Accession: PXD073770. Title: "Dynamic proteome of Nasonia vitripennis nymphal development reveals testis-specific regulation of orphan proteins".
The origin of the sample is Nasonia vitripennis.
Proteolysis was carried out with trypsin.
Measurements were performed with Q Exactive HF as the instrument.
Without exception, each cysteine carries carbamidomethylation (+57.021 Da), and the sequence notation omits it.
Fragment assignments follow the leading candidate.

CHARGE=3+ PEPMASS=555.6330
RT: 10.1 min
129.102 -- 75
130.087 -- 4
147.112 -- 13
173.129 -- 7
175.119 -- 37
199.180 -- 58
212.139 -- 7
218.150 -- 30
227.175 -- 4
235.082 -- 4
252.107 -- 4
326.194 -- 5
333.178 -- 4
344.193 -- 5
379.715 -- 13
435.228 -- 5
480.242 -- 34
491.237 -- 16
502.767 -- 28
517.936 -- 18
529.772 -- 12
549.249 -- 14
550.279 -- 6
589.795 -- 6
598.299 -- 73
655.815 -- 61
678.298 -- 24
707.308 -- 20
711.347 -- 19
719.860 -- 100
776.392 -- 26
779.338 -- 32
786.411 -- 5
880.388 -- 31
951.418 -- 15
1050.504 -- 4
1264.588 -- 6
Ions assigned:
mz,ion
719.86,y11++
598.30,y9++
655.82,y10++
199.18,a2
175.12,y1
480.24,y11+++
776.39,y12++
711.35,y11-NH3++
517.94,y12+++
529.77,y8++
550.28,internal-HQQR
589.80,y9-NH3++
227.18,b2
Top hit: LLKDHQQRQEVDR
Est. probability: 0.99
PTMs: none; Calculated mass: 1663.8754 Da; Intensity explained: 55%; Cleavages seen: 6 of 12; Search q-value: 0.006
Apparently also in the isolation window: KM[Oxidation]KPDVATTEESDAK/3 at m/z 555.94, with y1 147.11, y2 218.15, y3 333.18, y5 549.25, y7 779.34, y8 880.39